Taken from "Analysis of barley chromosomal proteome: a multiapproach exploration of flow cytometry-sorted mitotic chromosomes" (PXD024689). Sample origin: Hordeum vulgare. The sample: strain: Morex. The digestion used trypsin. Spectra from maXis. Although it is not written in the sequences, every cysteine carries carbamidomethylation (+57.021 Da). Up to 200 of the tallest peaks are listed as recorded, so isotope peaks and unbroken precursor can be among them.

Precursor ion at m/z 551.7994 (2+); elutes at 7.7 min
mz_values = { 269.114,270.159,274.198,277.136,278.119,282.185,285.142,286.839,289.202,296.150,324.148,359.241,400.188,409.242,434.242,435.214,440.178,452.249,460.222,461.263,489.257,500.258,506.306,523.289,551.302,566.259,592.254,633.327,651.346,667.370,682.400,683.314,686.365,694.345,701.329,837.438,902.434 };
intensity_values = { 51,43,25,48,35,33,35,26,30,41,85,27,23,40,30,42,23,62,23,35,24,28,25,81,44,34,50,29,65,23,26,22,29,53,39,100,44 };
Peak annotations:
409.242 → y(3)+
435.214 → b(3)-NH3+
452.249 → b(3)+
523.289 → y(4)+
592.254 → internal-WQNY
651.346 → y(5)+
694.345 → b(5)+
837.438 → y(6)+
Hits: {"KHWQNYVK": 0.95}
PTMs: none
Molecular formula: C52H75N15O12
Share of listed intensity explained: 34%
Backbone bonds with an ion: 4 of 7
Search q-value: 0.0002
From protein: 60S ribosomal protein L13 (F2DVU2)
Location: 15-22
Species: Hordeum vulgare
Precursor neutral mass: 1101.584 Da
Stretches of unproven order: K1-H2, Y6-K8